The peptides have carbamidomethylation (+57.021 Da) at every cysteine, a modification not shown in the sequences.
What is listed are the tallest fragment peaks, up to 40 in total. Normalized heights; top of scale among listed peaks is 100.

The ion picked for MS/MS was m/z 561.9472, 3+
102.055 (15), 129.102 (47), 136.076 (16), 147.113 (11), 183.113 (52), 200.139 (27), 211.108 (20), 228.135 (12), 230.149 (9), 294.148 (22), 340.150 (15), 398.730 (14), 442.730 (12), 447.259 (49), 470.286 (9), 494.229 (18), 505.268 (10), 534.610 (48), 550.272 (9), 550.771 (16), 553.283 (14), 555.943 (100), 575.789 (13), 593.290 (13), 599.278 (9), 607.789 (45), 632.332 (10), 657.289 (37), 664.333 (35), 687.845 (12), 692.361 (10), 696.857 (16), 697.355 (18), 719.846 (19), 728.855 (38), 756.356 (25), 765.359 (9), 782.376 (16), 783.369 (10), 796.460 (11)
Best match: QVELNSEKVYAEM(ox)K
Est. probability: 0.99
Precursor mass error: +0.7 ppm; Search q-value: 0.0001; Observed mass: 1682.820 Da
Fragment annotation:
102.055 15 Imm-E
129.102 47 y(1)-H2O
136.076 16 Imm-Y
147.113 11 y(1)
183.113 52 ?
200.139 27 a(2)
211.108 20 b(2)-NH3
228.135 12 b(2)
230.149 9 y(2)-CH4SO
294.148 22 y(2)
340.150 15 b(3)-NH3
398.730 14 ?
442.730 12 y(7)²⁺
447.259 49 ?
470.286 9 ?
494.229 18 y(4)
505.268 10 b(9)-H2O²⁺
534.610 48 ?
550.272 9 ?
550.771 16 y(9)²⁺
553.283 14 ?
555.943 100 parent-H2O³⁺
575.789 13 y(10)-CH4SO²⁺
593.290 13 y(5)-CH4SO
599.278 9 y(10)-NH3²⁺
607.789 45 y(10)²⁺
632.332 10 y(11)-CH4SO²⁺
657.289 37 y(5)
664.333 35 y(11)²⁺
687.845 12 ?
692.361 10 y(6)-CH4SO
696.857 16 y(12)-CH4SO²⁺
697.355 18 y(12)-CH4SO²⁺ M+1
719.846 19 y(12)-H2O²⁺
728.855 38 y(12)²⁺
756.356 25 y(6)
765.359 9 ?
782.376 16 b(7)-H2O
783.369 10 b(7)-H2O M+1
796.460 11 ?

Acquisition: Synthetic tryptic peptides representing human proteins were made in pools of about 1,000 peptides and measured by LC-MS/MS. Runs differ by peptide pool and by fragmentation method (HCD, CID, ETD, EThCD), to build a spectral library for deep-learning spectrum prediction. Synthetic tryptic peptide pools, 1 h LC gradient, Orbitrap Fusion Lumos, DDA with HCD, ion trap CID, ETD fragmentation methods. Sample details: run type: standard; material: synthetic tryptic peptide pool. Tandem mass spectra were obtained by HCD. Source: synthetic peptides.